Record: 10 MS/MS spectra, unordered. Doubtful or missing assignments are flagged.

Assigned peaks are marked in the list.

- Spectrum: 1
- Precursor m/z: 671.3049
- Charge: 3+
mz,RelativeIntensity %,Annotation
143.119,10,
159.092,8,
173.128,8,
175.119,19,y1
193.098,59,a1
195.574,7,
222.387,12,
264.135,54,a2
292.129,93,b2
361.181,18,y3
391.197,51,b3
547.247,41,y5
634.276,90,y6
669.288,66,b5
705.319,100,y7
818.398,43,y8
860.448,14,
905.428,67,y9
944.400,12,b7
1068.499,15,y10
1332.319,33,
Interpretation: [Carbamidomethyl]-YAVYDFQYSLASGEGER (prob. 0.75)

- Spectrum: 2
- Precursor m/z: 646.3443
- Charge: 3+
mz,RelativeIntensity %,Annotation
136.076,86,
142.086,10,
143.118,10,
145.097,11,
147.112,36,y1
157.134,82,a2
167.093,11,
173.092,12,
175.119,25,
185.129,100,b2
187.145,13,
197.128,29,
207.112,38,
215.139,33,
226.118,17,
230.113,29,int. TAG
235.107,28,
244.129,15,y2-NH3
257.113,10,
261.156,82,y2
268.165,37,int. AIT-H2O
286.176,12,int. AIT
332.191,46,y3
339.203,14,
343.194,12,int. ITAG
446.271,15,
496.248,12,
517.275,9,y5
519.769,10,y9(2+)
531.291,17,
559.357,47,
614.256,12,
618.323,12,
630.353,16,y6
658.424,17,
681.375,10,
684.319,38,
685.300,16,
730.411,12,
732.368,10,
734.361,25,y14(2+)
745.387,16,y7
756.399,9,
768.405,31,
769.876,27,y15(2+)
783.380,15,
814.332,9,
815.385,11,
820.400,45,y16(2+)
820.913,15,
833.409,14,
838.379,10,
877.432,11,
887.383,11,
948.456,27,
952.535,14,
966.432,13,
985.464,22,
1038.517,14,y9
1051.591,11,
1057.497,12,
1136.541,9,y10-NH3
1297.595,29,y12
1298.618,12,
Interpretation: IAITAGIGSDH[Carbamidomethyl]VDLNAANK (prob. 0.70)

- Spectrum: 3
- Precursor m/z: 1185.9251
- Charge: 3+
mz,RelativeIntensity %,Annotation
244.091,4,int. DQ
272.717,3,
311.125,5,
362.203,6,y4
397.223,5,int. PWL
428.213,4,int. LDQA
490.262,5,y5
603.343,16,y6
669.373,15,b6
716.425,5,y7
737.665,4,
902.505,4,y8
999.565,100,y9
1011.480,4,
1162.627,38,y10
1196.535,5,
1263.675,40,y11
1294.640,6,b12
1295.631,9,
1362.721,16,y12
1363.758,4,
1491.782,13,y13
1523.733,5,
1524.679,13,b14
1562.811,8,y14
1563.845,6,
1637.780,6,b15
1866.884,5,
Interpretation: LASLHFPEDANVN[Deamidated]DILDQAEVTYPWLLQSGAK (prob. 0.40) / LASLHFPEDAN[Deamidated]VNDILDQAEVTYPWLLQSGAK (prob. 0.20)

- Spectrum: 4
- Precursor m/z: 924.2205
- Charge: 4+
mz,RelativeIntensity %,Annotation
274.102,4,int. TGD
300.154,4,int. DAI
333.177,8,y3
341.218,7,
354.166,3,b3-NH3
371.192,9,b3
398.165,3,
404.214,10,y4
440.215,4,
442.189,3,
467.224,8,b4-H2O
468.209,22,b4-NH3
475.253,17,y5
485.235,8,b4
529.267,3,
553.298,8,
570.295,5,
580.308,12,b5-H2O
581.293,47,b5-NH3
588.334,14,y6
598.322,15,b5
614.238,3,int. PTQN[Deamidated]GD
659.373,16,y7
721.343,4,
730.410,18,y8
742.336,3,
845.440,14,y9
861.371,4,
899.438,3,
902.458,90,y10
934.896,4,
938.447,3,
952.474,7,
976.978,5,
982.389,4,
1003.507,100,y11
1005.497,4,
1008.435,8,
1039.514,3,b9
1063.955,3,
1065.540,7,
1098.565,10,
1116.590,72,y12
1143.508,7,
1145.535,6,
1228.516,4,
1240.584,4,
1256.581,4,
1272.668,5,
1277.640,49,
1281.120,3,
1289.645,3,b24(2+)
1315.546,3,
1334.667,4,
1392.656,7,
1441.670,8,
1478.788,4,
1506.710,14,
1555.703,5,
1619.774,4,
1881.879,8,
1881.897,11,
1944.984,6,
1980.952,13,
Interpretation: QLENLPTQN[Deamidated]GDKPVKDAIIADC[Carbamidomethyl]GVLTGDAALAADAK (prob. 0.85)
Calculated monoisotopic mass: 3692.8567 Da
Precursor mass error: -1.0 ppm

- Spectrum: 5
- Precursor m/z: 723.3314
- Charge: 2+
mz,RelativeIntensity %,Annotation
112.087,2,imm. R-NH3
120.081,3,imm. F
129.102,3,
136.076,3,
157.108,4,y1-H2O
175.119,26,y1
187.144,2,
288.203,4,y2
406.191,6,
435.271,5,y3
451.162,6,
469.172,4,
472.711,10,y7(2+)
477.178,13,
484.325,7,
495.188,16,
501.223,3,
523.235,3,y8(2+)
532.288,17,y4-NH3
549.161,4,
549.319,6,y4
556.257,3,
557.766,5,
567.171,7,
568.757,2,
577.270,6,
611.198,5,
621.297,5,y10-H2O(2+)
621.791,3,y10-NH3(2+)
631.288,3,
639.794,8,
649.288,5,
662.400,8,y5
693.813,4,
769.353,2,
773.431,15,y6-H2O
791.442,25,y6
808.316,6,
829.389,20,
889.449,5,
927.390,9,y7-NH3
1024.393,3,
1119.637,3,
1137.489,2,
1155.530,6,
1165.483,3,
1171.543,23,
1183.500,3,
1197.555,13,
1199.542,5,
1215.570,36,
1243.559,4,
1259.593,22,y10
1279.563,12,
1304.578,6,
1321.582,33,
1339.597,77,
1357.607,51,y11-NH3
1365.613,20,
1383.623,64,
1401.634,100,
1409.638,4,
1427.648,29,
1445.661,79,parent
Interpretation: ADTLTDEINFLR with a calcium ion in place of two protons (+37.947 Da) (unlocalised) (prob. 0.90)

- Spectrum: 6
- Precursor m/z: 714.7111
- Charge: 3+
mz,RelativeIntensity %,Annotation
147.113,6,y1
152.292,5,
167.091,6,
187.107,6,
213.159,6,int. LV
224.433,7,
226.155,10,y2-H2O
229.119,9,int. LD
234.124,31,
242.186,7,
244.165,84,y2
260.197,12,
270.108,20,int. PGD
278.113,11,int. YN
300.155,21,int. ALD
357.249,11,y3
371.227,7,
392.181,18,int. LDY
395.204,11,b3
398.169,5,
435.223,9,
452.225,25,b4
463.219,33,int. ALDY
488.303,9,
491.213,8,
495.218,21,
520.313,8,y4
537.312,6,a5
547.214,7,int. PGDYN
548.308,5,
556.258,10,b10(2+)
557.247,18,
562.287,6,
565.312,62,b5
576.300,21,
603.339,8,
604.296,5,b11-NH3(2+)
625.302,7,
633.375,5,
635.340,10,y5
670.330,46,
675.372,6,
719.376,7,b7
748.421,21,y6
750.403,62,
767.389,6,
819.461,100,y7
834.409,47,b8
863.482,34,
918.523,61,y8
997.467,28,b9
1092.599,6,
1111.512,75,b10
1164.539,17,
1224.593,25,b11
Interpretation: [Carbamidomethyl]-SLHGLPGDYNLVALDYLPK (prob. 0.45) / SLH[Carbamidomethyl]GLPGDYNLVALDYLPK (prob. 0.25)

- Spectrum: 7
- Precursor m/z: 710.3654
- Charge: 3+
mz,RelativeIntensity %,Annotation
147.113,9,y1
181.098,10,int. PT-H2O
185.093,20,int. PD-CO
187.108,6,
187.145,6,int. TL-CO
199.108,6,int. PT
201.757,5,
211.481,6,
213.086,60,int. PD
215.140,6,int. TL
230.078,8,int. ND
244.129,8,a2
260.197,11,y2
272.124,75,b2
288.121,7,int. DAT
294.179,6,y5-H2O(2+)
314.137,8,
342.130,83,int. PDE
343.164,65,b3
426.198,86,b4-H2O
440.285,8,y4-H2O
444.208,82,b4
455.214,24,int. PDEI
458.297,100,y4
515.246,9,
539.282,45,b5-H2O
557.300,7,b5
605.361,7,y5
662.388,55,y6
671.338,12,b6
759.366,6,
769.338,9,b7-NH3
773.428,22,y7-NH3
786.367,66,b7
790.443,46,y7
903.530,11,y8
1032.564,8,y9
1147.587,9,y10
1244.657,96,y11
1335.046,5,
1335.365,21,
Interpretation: [Carbamidomethyl]-VDATLNDVPDEIQGFPTIK (prob. 0.75)

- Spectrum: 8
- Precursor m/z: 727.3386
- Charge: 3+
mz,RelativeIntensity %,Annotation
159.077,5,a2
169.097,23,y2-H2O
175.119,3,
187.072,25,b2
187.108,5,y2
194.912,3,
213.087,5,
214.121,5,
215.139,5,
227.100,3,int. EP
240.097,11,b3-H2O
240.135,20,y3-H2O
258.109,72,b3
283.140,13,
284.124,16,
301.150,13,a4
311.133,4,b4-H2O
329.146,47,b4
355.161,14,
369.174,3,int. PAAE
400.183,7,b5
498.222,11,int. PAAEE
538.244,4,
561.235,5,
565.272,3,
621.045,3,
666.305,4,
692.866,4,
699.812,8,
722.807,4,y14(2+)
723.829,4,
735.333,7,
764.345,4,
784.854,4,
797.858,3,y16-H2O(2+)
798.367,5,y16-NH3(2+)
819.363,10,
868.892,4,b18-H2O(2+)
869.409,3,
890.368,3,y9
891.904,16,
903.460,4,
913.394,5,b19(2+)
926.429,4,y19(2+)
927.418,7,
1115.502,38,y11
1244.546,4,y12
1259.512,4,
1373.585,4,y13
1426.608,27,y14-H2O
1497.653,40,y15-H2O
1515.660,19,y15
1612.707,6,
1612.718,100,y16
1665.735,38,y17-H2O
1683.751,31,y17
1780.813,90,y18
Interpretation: ADAAAPAPAAEEPKAEEPAPAAP and a potassium ion in place of a proton (+37.956 Da), position not fixed by the fragments (prob. 0.90)

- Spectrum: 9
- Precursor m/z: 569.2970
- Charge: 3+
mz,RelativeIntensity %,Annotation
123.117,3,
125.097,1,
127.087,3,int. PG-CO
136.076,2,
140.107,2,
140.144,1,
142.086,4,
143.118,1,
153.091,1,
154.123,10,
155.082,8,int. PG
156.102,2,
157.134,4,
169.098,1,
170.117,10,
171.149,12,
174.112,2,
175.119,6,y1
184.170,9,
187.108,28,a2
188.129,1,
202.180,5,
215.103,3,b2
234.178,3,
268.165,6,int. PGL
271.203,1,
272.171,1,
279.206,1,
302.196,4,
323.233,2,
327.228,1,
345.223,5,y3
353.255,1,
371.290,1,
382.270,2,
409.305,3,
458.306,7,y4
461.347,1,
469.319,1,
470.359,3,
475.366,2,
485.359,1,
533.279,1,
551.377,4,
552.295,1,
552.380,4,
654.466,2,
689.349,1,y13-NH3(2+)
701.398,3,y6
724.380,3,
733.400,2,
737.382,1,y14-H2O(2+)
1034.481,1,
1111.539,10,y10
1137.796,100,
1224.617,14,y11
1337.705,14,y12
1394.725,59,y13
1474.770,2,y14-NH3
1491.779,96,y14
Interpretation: DVPGLLGTTENELGIR plus a sodium ion in place of a proton (+21.982 Da), site not determined (prob. 0.90)

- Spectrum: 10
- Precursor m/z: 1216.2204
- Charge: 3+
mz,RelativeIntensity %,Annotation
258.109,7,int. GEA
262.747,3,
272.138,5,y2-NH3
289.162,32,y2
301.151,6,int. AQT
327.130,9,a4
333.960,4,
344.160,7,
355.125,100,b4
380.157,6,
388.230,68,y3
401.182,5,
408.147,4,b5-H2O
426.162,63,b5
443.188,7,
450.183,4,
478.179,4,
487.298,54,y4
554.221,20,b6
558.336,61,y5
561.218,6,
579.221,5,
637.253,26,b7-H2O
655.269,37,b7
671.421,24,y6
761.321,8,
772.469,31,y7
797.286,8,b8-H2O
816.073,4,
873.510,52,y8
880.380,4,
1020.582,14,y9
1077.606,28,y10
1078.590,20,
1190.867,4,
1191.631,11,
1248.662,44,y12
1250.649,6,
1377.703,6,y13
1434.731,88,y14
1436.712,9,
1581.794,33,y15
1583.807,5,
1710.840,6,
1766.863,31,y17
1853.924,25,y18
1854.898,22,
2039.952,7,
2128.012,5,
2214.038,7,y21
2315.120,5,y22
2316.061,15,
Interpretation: AN[Ammonia-loss]GEAQTC[Carbamidomethyl]GPYTVTSSWSGQFGEGNGFTTLAVVNR (prob. 0.70)

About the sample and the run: The biological material was derived from Verticillium dahliae JR2. The enzyme used for digestion was trypsin. The instrument used was Q Exactive HF. Fragment peaks have been charge-reduced to 1+ wherever their charge could be determined.